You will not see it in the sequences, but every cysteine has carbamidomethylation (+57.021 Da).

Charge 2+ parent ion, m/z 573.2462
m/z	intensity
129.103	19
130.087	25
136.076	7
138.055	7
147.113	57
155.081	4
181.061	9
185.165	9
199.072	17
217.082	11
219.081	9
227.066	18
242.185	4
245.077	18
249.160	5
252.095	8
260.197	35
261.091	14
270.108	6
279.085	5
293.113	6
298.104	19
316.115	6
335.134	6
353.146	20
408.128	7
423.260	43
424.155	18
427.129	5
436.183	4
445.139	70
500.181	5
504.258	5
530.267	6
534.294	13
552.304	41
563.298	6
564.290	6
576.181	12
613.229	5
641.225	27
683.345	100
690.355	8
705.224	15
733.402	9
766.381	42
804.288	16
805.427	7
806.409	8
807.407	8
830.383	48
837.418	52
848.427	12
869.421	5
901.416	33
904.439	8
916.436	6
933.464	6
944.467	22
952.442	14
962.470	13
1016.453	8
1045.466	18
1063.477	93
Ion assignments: 683.345: y_5, 445.139: b_4-H2O, 147.113: y_1, 837.418: y_7-CH4SO, 830.383: y_6, 423.260: y_3, 766.381: y_6-CH4SO, 552.304: y_4, 260.197: y_2, 901.416: y_7, 130.087: y_1-NH3, 298.104: b_3-H2O, 129.103: y_1-H2O, 424.155: internal-MEY, 227.066: b_2-H2O, 245.077: b_2, 705.224: b_6-H2O, 261.091: internal-ME, 952.442: y_8-CH4SO, 534.294: y_4-H2O, 576.181: b_5-H2O, 217.082: a_2, 219.081: internal-AM(ox), 1016.453: y_8, 136.076: imm(Y), 408.128: internal-M(ox)ME, 293.113: internal-EY, 316.115: b_3, 279.085: internal-M(ox)M, 242.185: y_2-H2O
Likeliest peptide: EDAM(ox)MEYLK
Certainty: very strong, 99%
Other candidates: -
Modifications: oxidation on M4 | Theoretical neutral mass: 1144.4780 Da | Bond coverage: 8 of 8 | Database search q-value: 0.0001 | Precursor neutral mass: 1144.478 Da

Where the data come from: Species in the dataset: Spodoptera frugiperda and Trichoplusia ni. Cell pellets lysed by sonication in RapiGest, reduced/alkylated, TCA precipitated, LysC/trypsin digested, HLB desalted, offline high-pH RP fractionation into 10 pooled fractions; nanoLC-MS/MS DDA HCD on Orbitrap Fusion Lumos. The protein sample was treated with trypsin for digestion. Fragments with a clear isotope pattern were recalculated as singly charged ions.